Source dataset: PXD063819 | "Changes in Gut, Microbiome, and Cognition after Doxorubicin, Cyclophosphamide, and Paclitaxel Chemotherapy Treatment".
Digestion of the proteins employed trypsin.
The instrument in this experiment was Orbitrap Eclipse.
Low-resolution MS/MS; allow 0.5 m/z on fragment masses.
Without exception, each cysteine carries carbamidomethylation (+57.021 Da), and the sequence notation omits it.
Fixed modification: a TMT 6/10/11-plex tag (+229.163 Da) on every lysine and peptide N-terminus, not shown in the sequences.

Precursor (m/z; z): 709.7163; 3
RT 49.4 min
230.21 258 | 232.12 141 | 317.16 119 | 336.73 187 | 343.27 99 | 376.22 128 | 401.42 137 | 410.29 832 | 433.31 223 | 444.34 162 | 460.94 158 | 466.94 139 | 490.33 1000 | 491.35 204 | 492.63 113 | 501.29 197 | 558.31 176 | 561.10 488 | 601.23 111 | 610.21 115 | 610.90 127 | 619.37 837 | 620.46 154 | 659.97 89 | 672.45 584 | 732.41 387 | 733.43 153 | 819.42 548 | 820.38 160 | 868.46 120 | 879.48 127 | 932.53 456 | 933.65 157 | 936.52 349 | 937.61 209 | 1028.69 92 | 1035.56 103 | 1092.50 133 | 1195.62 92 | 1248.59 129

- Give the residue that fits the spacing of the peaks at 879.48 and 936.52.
  A residue mass of 57.02, that of glycine (G), matches the observed gap of 57.04.

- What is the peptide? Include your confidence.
  ITNNM[Oxidation]ICVGFLEGGK [firm]

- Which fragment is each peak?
  336.73 (b4²⁺), 343.27 (b1), 376.22 (y1), 410.29 (b5²⁺), 433.31 (y2), 444.34 (b2), 466.94 (b6²⁺), 490.33 (y3), 491.35 (y3 isotope), 558.31 (b3), 619.37 (y4), 620.46 (y4 isotope), 672.45 (b4), 732.41 (y5), 733.43 (y5 isotope), 819.42 (b5 or b12²⁺), 879.48 (y6), 932.53 (b6), 933.65 (b6 isotope), 936.52 (y7), 937.61 (y7 isotope), 1035.56 (y8), 1092.50 (b7), 1195.62 (y9), 1248.59 (b9)

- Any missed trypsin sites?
  Missed cleavages: none.

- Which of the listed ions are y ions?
  y1, y2, y3, y4, y5, y6, y7, y8 and y9.

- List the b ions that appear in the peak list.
  b1, b2, b3, b4, b5, b6, b7 and b9.

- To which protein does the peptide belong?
  Anionic trypsin-2 (Prss2, P07146), residues 179 to 193 (shared; other genes: 3).